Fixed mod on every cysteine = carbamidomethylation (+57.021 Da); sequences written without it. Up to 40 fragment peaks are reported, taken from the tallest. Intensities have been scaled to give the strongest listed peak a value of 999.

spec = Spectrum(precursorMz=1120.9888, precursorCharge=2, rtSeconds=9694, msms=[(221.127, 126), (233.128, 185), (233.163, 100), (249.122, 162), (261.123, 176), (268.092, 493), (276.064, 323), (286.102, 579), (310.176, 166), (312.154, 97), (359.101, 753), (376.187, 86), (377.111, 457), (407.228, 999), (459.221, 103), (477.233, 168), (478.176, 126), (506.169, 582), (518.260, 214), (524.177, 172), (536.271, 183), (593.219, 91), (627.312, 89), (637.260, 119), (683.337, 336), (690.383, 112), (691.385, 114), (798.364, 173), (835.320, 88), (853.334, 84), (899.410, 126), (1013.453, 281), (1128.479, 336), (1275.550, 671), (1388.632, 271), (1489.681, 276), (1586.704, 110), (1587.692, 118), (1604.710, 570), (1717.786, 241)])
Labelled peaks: 310.176 y2 +YK, 407.228 y3 +P, 536.271 y4 +E, 683.337 y5 +F, 798.364 y6 +D, 899.410 y7 +T, 1013.453 y8 +N, 1128.479 y9 +D, 1275.550 y10 +F, 1388.632 y11 +L, 1489.681 y12 +T, 1604.710 y13 +D, 1717.786 y14 +I, 276.064 b2 +N(+0.98)C, 377.111 b3 +T, 524.177 b4 +F, 637.260 b5 +I, 853.334 b7 +DT, 518.260 y4-H2O, 1586.704 y13-H2O, 1587.692 y13-NH3, 359.101 b3-H2O, 506.169 b4-H2O, 835.320 b7-H2O, 221.127 internal TF-CO, 233.128 internal PY-CO, 249.122 internal TF, 261.123 internal PY, 376.187 internal FID, 477.233 internal TFID
Proposed peptides:
1. N(+0.98)CTFIDTLFDNTDFEPYK 99%
Mass error: +0.5 ppm; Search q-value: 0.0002; Species: Mus musculus

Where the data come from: In terms of species, the sample is from Mus musculus. Experimental condition: genotype: wild type. Proteins were digested with trypsin. Run on Q Exactive Plus, fragmented with HCD.